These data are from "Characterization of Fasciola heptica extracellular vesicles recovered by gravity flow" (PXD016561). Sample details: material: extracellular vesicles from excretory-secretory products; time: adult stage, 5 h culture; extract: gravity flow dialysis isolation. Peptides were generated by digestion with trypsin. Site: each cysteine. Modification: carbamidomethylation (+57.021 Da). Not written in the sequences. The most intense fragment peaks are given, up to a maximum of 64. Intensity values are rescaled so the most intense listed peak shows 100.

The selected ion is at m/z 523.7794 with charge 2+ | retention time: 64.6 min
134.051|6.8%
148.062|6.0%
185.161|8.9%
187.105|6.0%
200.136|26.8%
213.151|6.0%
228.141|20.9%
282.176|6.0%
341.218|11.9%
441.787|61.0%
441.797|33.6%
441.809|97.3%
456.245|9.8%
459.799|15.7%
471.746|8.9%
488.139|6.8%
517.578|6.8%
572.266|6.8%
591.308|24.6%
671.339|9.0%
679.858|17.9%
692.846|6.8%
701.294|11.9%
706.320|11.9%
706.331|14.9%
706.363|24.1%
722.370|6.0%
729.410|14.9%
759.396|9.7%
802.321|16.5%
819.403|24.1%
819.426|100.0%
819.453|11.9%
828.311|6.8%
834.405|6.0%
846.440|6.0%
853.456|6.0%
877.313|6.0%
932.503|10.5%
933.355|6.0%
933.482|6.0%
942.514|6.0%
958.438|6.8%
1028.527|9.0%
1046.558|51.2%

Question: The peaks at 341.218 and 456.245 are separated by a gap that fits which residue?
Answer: Observed 115.027, residue mass 115.027, matched to aspartate (D).

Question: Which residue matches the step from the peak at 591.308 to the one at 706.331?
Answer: Delta = 115.023; match: aspartate (D) (residue mass 115.027).

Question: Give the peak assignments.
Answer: 591.308: y5 | 706.331: y6 | 819.426: y7 | 932.503: y8 | 341.218: b3 | 456.245: b4 | 200.136: a2

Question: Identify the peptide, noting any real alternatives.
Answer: NLLDSDTLR
Confidence in the match: 0.95

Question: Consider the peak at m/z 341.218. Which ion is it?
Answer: The annotation at m/z 341.218 is b3, which stands for the first 3 residues (NLL), charge 1+.

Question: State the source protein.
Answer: ATPase ASNA1 homolog (D915_006615, A0A2H1C641), residues 12 to 20.

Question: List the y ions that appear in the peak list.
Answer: y5, y6, y7 and y8.